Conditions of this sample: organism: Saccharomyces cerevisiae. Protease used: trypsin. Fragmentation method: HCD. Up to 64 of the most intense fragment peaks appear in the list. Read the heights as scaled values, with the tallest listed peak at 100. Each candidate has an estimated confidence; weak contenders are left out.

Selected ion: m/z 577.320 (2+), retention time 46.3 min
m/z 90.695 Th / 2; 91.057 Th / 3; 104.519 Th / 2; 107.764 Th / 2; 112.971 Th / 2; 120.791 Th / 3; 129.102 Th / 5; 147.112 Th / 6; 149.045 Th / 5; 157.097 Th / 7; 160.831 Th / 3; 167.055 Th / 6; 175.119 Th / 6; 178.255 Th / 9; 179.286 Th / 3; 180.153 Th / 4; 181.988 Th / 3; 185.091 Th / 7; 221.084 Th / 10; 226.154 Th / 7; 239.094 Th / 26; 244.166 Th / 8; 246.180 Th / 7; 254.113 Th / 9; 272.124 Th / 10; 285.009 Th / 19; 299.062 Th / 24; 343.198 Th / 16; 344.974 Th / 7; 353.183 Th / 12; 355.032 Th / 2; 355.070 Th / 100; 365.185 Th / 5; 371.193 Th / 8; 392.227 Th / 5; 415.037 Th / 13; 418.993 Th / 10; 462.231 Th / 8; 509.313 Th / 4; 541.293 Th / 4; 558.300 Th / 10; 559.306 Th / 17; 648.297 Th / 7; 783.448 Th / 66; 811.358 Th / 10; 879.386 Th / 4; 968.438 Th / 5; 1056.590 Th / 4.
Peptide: PSSVPKPSQAR
Assignment confidence: 99%
Molecular formula: C49H84N16O16
Calculated monoisotopic mass: 1152.6251 Da
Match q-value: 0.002
Neutral mass: 1152.625 Da
Residues the ladder does not order: P5-K6, P7-A10
Explained peaks: 783.448: y7, 343.198: a4, 353.183: b4-H2O, 272.124: b3, 558.300: y5, 254.113: b3-H2O, 371.193: b4, 185.091: b2, 157.097: a2, 175.119: y1, 392.227: y7++, 1056.590: y10